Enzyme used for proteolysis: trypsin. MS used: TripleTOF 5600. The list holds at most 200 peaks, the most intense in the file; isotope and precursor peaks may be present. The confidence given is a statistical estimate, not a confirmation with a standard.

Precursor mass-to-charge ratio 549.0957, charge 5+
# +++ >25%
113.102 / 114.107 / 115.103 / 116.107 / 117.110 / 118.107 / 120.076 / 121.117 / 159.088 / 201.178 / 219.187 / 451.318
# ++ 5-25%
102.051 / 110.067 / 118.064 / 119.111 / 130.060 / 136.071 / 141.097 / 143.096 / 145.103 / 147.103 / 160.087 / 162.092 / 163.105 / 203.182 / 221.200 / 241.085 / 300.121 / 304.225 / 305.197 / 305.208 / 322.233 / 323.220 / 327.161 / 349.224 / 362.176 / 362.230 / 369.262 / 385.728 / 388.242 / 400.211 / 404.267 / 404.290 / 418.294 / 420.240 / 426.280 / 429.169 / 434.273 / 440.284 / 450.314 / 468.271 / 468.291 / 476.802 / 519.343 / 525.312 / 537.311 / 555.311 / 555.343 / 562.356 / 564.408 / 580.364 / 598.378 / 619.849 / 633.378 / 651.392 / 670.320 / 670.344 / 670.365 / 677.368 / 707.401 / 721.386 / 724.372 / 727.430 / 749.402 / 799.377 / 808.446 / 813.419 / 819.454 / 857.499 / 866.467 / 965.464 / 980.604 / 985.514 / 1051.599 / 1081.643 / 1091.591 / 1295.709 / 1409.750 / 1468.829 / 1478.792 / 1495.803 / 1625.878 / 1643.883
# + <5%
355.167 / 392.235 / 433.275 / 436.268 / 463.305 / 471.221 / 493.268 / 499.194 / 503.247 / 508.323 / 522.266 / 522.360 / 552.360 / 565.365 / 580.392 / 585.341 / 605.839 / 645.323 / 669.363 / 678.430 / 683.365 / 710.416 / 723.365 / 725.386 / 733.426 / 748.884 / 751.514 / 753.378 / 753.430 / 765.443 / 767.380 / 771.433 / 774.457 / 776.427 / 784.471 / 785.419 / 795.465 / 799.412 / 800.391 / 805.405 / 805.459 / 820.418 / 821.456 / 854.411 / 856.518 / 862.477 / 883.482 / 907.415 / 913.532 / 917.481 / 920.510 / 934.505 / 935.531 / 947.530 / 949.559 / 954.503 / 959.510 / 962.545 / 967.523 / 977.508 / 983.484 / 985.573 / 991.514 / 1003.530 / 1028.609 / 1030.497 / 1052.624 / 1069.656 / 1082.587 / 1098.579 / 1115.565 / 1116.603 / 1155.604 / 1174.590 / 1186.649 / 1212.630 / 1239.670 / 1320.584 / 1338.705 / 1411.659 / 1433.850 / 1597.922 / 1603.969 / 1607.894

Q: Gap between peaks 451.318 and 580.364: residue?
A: Taking the difference yields 129.046, in agreement with glutamate (E), residue mass 129.043.

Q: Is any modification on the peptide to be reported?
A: Yes, specifically an iTRAQ 8-plex tag on the N-terminus, an iTRAQ 8-plex tag on K1 and an iTRAQ 8-plex tag on K16.

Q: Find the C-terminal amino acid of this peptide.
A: Residue: lysine (K).

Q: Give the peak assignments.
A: y1 +K[+304.2054] at 451.318, y2 +E at 580.364, y3 +F at 727.430, y5 +EE at 985.514, y5 2+ at 493.268, b1 2+ +[+304.2054]-K[+304.2054] at 369.262, b2 2+ +N at 426.280, b3 +E at 980.604, b5 2+ +EE at 619.849, b6 +G at 1295.709, b8 +GG at 1409.750, b9 2+ +S at 748.884, y2-H2O at 562.356, y3-NH3 at 710.416, y5-H2O at 967.523, b9-H2O at 1478.792, b10-H2O 2+ at 813.419, b12-H2O 2+ at 934.505, reporter ion at 113.102, reporter ion at 114.107, reporter ion at 115.103, reporter ion at 116.107, reporter ion at 117.110, reporter ion at 118.107, reporter ion at 119.111, reporter ion at 121.117

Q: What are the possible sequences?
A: {"[+304.2054]-K[+304.2054]NEEEGGGSFLEEFEK[+304.2054]": "high, 99%"}

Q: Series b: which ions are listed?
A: b1, b2, b3, b5, b6, b8 and b9.